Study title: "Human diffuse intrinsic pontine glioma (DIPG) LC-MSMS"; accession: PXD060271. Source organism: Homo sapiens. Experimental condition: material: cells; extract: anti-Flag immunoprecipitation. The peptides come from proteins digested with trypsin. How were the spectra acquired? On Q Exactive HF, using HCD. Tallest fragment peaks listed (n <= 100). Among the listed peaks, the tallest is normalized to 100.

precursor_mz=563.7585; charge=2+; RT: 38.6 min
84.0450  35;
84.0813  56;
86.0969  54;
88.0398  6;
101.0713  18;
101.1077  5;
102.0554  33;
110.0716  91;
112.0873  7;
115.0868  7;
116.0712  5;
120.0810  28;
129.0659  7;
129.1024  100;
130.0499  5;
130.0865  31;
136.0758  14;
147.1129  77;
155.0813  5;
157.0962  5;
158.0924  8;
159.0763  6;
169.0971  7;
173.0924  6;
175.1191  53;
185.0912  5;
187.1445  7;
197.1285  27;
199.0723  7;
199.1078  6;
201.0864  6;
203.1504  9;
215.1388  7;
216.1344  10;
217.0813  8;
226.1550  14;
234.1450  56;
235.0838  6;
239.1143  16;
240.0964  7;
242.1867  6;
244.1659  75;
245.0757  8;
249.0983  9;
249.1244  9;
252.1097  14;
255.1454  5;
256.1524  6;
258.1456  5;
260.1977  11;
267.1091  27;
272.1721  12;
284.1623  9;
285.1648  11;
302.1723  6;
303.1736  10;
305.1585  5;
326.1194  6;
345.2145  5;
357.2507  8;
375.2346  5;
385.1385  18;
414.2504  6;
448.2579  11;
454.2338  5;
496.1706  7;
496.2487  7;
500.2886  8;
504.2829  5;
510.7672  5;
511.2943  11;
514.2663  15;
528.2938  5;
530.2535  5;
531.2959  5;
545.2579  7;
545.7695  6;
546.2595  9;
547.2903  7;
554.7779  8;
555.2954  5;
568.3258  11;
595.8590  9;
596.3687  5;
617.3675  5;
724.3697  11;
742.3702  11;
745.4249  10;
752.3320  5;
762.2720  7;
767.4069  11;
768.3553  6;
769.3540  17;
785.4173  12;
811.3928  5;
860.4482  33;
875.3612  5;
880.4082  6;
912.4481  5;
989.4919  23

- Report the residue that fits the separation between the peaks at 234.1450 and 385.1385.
  The observed gap, 150.9935, agrees with the residue mass of cysteine (C) with trioxidation, 150.9939.

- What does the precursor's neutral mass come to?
  Taking the proton mass 1.00728 off the m/z and then multiplying by 2 gives 1125.502 Da.

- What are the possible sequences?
  #1 EDLRVEC(+47.98)SK - good

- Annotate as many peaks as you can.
  84.0450 imm(E-H2O), 84.0813 imm(K-NH3), 86.0969 imm(L/I), 88.0398 imm(D), 101.1077 imm(K), 102.0554 a1, 112.0873 imm(R-NH3), 129.1024 y1-H2O, 130.0865 y1-NH3, 147.1129 y1, 216.1344 y2-H2O, 217.0813 a2, 234.1450 y2, 245.0757 b2, 249.1244 b4-NH3²⁺, 385.1385 y3, 496.1706 y4-H2O, 496.2487 b4-H2O, 514.2663 b4, 724.3697 b6-H2O, 742.3702 b6, 752.3320 y6-NH3, 769.3540 y6, 875.3612 b7-H2O

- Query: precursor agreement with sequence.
  m/z (calc) = 563.7559; error = +4.7 ppm.

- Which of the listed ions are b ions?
  b2, b4 and b6.

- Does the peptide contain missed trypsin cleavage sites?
  1 in total, after R4.

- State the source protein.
  17S U2 SnRNP complex component HTATSF1 (HTATSF1, O43719), residues 289 to 297.